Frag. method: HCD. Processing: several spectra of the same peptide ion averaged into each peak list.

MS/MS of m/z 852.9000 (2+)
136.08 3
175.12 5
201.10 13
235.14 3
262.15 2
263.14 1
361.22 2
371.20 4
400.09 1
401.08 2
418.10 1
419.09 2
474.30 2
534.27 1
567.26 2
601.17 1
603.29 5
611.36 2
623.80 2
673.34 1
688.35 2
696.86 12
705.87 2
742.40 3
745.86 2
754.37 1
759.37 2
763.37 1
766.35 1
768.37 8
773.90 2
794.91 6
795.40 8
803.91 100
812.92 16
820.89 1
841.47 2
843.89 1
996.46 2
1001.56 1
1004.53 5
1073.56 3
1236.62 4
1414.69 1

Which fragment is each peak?
175.12 y1 +R, 262.15 y2 +S, 361.22 y3 +V, 474.30 y4 +L, 611.36 y5 +H, 742.40 y6 +M, 841.47 y7 +V, 1004.53 y8 +Y, 745.86 y11^2 +RYS[+79.9663], 371.20 b3 +VDR, 534.27 b4 +Y, 1073.56 y9-98, 1236.62 y10-98, 696.86 y11-98^2, 754.37 y12-98^2, 603.29 b5-98, 766.35 b6-98, 996.46 b8-98, 567.26 b9-98^2, 623.80 b10-98^2, 673.34 b11-98^2, 803.91 precursor-98^2, 843.89 precursor-18^2, 235.14 int YV-28, 263.14 int YV, 136.08 imm. Y

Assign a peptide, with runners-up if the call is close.
1. VDRYS[+79.9663]YVMHLVSR	99%

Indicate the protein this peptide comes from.
Anthranilate synthase component 1 (trpE, P00895), residues 390 to 402.

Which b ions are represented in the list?
b3 and b4.

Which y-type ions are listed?
y1, y2, y3, y4, y5, y6, y7, y8 and y11.